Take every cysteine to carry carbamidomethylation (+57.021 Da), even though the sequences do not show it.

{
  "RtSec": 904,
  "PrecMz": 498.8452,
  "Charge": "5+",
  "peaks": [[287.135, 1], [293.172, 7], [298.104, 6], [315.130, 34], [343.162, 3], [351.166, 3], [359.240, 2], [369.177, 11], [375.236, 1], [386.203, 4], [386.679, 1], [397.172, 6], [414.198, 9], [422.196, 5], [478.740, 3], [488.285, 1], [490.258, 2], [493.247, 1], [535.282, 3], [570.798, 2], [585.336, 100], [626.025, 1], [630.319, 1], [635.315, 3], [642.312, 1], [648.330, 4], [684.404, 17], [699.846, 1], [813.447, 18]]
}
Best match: ERHPDHAILAEESGATQGTDSLR
Match probability: 90%
Modifications: none; Formula: C102H164N34O39; Calculated monoisotopic mass: 2489.1895 Da; Error: +0.1 ppm; Protein match: Inositol-1-monophosphatase (suhB, Q1DB15); Protein's organism: Myxococcus xanthus; Neutral mass: 2489.190 Da; Order not fixed by the main ion series: E1-H6, S13-Q17, G18-T19, S21-R23
Assigned peaks: 375.236: y3 | 386.679: b6++ | 422.196: b7++ | 478.740: b8++ | 490.258: y4 | 535.282: b9++ | 570.798: b10++ | 630.319: y6-H2O | 635.315: b11++ | 648.330: y6 | 699.846: b12++
Likely interfering peptide: ANEVPEAIR (2+), giving 315.130: b3 | 359.240: y3 | 414.198: b4 | 488.285: y4 | 585.336: y5 | 684.404: y6 | 813.447: y7

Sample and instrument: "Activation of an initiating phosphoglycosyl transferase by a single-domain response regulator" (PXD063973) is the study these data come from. The sample material stems from Myxococcus xanthus DK 1622. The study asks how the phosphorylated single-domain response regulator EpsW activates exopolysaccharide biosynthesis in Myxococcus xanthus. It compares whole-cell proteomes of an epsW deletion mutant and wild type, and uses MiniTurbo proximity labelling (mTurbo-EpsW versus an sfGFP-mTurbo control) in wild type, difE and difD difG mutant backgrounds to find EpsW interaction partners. Digestion enzyme: trypsin. Note that the data were acquired on Orbitrap Exploris 480 with HCD fragmentation.